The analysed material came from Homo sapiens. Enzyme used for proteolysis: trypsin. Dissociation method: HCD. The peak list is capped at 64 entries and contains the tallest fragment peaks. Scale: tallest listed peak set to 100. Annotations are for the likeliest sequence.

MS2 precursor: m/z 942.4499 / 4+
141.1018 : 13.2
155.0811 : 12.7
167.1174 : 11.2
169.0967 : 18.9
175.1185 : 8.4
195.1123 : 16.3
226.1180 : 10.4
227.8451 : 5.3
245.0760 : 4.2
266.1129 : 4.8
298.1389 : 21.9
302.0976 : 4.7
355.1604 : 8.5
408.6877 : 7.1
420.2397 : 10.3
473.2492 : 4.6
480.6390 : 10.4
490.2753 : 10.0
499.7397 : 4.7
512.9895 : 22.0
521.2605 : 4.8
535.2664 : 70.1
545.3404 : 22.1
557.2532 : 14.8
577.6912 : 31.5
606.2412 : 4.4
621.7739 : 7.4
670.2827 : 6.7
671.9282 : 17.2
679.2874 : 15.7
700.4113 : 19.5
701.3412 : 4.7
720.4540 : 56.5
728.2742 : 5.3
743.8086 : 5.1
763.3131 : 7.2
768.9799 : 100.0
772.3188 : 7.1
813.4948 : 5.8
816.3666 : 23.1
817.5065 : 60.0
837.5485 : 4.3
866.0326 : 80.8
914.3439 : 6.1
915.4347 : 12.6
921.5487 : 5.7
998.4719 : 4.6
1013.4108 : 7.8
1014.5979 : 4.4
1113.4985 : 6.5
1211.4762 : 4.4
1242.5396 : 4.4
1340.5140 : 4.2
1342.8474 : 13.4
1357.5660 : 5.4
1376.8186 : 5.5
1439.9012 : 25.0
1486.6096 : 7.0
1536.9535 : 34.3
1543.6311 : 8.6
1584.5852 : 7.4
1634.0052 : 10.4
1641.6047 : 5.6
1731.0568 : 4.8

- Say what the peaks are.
  141.1018 = PA-CO internal, 155.0811 = GP internal, 167.1174 = PP-CO internal, 169.0967 = PA internal, 175.1185 = y1, 195.1123 = PP internal, 226.1180 = GPA internal, 245.0760 = DE internal, 298.1389 = PAE internal, 302.0976 = DEG internal, 355.1604 = EGPA internal, 420.2397 = b1, 473.2492 = y4-NH3, 480.6390 = y10+++, 490.2753 = y4, 512.9895 = y11+++, 535.2664 = b2, 545.3404 = y12+++, 577.6912 = y13+++, 671.9282 = y9++, 700.4113 = y6, 701.3412 = b4-H3PO4, 720.4540 = y10++, 768.9799 = y11++, 813.4948 = y7, 816.3666 = b5-H3PO4, 817.5065 = y12++, 837.5485 = PPPK[TMTpro]L internal, 866.0326 = y13++, 914.3439 = b5, 915.4347 = b6-H3PO4, 921.5487 = y14-H2O++, 1013.4108 = b6, 1014.5979 = y16++, 1211.4762 = b8-H3PO4, 1340.5140 = b9-H3PO4, 1342.8474 = y9, 1439.9012 = y10, 1536.9535 = y11, 1584.5852 = b11-H3PO4, 1634.0052 = y12, 1641.6047 = b12-H3PO4, 1731.0568 = y13

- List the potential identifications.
  1. [TMTpro]-DDPS[Phospho]DVT[Phospho]DEDEGPAEPPPPPK[TMTpro]LPLPAFR [secure]

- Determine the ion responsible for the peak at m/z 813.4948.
  The ion observed at m/z 813.4948 is y7. It represents the last 7 residues (LPLPAFR), charge 1+.

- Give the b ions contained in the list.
  b1, b2, b5 and b6.